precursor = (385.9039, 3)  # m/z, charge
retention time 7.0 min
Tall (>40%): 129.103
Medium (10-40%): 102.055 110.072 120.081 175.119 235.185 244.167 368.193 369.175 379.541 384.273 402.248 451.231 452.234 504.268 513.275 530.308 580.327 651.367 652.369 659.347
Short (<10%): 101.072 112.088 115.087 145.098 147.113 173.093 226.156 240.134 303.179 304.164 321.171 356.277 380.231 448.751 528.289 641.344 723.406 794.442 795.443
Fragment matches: 101.072 = imm. Q | 102.055 = imm. E | 112.088 = imm. R-NH3 | 175.119 = y1 | 303.179 = y2 | 321.171 = y5-H2O++ | 356.277 = a3 | 380.231 = p-NH3+++ | 384.273 = b3 | 402.248 = y3 | 513.275 = y4-NH3 | 530.308 = y4 | 641.344 = y5-H2O | 659.347 = y5
Putative peptide: RKVIEQVQR [0.99]
Chemical formula: C49H90N18O14
Calculated monoisotopic mass: 1154.6884 Da
Cleavages seen: 6 of 8
Precursor neutral mass: 1154.690 Da

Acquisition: The protease used was trypsin. Which instrument? Orbitrap Exploris 480.